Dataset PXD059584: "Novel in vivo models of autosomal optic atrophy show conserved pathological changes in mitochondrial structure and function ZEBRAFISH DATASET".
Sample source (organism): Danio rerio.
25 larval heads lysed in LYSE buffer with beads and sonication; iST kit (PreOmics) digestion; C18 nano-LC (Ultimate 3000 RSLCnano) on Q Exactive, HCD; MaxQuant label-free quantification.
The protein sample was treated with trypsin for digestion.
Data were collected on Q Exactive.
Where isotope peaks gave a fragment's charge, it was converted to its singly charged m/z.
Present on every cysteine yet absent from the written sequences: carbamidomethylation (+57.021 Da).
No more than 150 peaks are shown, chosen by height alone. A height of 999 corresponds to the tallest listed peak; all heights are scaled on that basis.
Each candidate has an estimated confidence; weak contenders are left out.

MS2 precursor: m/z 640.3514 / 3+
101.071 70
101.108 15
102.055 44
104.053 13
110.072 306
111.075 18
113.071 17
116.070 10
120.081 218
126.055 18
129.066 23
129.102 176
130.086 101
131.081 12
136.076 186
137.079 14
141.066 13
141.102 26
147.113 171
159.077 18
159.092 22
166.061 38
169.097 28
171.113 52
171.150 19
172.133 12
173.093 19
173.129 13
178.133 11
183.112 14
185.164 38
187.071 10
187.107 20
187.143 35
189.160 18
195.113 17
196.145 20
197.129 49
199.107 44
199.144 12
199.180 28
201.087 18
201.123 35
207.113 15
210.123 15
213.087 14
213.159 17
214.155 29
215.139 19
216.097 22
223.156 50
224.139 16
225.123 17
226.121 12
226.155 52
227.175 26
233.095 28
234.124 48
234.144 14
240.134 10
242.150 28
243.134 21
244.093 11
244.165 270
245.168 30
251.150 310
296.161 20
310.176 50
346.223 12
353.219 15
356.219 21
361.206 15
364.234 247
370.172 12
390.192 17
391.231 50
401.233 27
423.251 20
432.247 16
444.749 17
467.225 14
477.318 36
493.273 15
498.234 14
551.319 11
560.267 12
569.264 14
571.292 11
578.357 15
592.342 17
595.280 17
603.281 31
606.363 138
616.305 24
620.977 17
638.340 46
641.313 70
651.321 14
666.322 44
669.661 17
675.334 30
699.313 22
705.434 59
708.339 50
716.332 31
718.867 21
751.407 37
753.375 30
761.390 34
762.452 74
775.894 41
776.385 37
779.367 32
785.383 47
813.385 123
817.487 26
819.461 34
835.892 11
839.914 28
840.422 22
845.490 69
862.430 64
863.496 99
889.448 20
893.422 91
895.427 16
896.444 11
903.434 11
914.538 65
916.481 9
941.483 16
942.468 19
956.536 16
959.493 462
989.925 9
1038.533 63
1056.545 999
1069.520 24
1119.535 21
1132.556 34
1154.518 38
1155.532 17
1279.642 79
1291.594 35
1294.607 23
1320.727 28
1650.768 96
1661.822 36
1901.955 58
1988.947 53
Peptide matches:
1. LHIIEVGTPPTGNQAFPK - confident
Mods: none | Formula: C88H139N23O25 | Monoisotopic mass: 1918.0312 Da | Order not fixed by the main ion series: L1-H2, P10-T11, G12-A15
Matched peaks:
* 1056.545 = y10
* 959.493 = y9
* 251.150 = b2
* 110.072 = imm H
* 244.165 = y2
* 364.234 = b3
* 120.081 = imm F
* 129.102 = y1-H2O
* 147.113 = y1
* 606.363 = b5
* 130.086 = y1-NH3
* 863.496 = b8
* 762.452 = b7
* 101.071 = imm Q
* 845.490 = b8-H2O
* 1038.533 = y10-H2O
* 705.434 = b6
* 171.113 = int(TP-CO)
* 226.155 = y2-H2O
* 391.231 = y3
* 223.156 = a2
* 102.055 = imm E
* 199.107 = int(TP)
* 477.318 = b4
* 761.390 = y7
* 245.168 = y2 M+1
* 199.180 = int(II-CO)
* 227.175 = int(II)
* 243.134 = int(IE)
* 356.219 = int(IIE)
* 423.251 = b8-H2O++
* 296.161 = int(TPP)
* 215.139 = int(IE-CO)
* 942.468 = y9-NH3
* 111.075 = imm H M+1
* 159.077 = int(GT)
* 225.123 = int(IE-H2O)
* 195.113 = int(PP)
* 595.280 = int(PPTGNQ)
* 941.483 = y9-H2O
* 353.219 = b6++
* 493.273 = int(HIIE)
* 101.108 = imm K
* 467.225 = int(PPTGN)
* 569.264 = int(PTGNQA)
* 141.066 = int(GT-H2O)
* 346.223 = b3-H2O
* 370.172 = int(PTGN)
* 131.081 = int(GT-CO)